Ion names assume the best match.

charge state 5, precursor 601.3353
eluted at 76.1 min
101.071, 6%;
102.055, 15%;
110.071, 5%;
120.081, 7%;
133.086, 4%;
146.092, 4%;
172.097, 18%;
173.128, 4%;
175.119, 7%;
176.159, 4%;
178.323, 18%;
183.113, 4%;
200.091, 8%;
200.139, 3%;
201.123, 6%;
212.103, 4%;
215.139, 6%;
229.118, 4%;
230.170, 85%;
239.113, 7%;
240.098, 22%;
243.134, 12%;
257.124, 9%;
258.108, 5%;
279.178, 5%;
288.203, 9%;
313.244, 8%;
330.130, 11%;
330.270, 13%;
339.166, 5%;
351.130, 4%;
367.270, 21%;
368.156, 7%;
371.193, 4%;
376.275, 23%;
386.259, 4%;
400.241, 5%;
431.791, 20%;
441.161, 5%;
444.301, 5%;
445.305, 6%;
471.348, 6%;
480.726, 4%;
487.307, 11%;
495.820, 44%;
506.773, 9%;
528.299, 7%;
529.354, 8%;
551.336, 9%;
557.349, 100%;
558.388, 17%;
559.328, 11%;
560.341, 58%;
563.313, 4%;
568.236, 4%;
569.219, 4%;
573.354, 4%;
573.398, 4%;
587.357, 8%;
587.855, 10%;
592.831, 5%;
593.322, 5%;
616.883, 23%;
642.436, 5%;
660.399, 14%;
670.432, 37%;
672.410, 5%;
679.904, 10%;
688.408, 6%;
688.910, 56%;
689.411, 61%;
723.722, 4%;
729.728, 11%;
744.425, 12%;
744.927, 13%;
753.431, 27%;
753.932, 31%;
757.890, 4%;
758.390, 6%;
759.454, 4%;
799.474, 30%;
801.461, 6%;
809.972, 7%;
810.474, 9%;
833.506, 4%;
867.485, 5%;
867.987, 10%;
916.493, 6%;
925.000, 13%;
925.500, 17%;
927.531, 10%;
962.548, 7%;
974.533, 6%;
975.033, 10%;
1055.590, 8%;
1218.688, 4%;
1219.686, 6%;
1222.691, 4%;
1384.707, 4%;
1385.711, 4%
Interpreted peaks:
* 376.275 = y1+
* 367.270 = y2++
* 431.791 = y3++
* 495.820 = y4++
* 560.341 = y5++
* 616.883 = y6++
* 660.399 = y7++
* 688.910 = y8++
* 753.431 = y9++
* 809.972 = y10++
* 867.485 = y11++
* 925.000 = y12++
* 974.533 = y13++
* 557.349 = b2+
* 279.178 = b2++
* 670.432 = b3+
* 799.474 = b4+
* 400.241 = b4++
* 927.531 = b5+
* 1055.590 = b6+
* 528.299 = b6++
* 1384.707 = b9+
* 487.307 = y4-NH3++
* 551.336 = y5-H2O++
* 679.904 = y8-H2O++
* 744.425 = y9-H2O++
* 801.461 = y10-NH3++
* 916.493 = y12-NH3++
* 529.354 = a2+
* 642.436 = a3+
* 173.128 = internal SL-CO
* 183.113 = internal SL-H2O
* 201.123 = internal SL
* 215.139 = internal LE-CO
* 229.118 = internal DL
* 240.098 = internal EQ-H2O
* 243.134 = internal LE
* 257.124 = internal QQ
* 258.108 = internal EQ
* 330.130 = internal VDD
* 371.193 = internal LEQ
* 101.071 = Q immonium
* 102.055 = E immonium
* 230.170 = whole tag
* 689.411 = y8++ isotope
* 744.927 = y9-H2O++ isotope
* 753.932 = y9++ isotope
* 810.474 = y10++ isotope
* 867.987 = y11++ isotope
* 925.500 = y12++ isotope
* 975.033 = y13++ isotope
* 1385.711 = b9+ isotope
Sequence: [TMT6plex]-VK[Succinyl]LEQQVDDLEGSLEQEK[TMT6plex]K[TMT6plex] [fairly confident, 90%]
Calculated mass: 3001.6428 Da
Precursor mass error: -0.9 ppm
Measured neutral mass: 3001.640 Da

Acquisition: The sample was prepared from Mus musculus. Experimental condition: strain: C57BL/6J; material: quadriceps muscle; extract: TiO2 phosphopeptide enrichment (acetyl-lysine flow-through); sex: female; mixed groups: young, aged, aged + Corylin, pooled reference. Digestion: trypsin. Spectra from Orbitrap Fusion Lumos.